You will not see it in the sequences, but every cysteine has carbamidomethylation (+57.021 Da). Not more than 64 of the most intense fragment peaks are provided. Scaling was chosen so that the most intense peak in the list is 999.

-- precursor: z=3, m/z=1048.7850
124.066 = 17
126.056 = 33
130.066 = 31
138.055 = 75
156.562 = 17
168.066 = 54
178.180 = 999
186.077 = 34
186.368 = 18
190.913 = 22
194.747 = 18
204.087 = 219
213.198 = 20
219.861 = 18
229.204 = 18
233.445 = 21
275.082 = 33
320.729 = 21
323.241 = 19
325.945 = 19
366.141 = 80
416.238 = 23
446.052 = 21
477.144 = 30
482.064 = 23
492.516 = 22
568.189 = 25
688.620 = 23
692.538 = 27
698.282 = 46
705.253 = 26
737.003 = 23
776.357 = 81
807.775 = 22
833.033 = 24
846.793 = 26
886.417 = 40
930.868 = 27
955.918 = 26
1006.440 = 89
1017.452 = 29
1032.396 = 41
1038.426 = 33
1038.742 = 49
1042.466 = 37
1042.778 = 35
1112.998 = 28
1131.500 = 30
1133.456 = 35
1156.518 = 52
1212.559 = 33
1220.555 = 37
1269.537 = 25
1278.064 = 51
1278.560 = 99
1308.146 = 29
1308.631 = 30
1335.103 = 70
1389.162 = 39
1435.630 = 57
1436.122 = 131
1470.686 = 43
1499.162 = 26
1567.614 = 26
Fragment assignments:
776.357,y14^2
955.918,y17^2 +EET
1006.440,y18^2 +T
1112.998,y20^2 +NV
1156.518,y21^2 +S
1220.555,y22^2 +Q
1278.064,y23^2 +D
1435.630,y26^2 +SDL
275.082,b2 +NC
477.144,b4 +SD
705.253,b6 +LD
1133.456,b10
1269.537,y23-NH3^2
1042.778,p-H2O^3
1278.560,y23^2 iso1
1436.122,y26^2 iso1
Peptide candidates:
  NCSDLDQSNVTEETPEGEEHPVADTENK	90%
Molecular formula: C125H194N36O57S
Theoretical neutral mass: 3143.3109 Da
Mass error: +7.1 ppm
Share of listed intensity explained: 24%
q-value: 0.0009
Termini: one end was not made by the enzyme
Order not fixed by the main ion series: N1-C2, S3-D4, N9-V10, E12-T14, P15-K28

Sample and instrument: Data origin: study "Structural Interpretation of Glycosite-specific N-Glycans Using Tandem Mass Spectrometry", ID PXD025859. Enzyme: trypsin. Instrument: Orbitrap Fusion Lumos, HCD.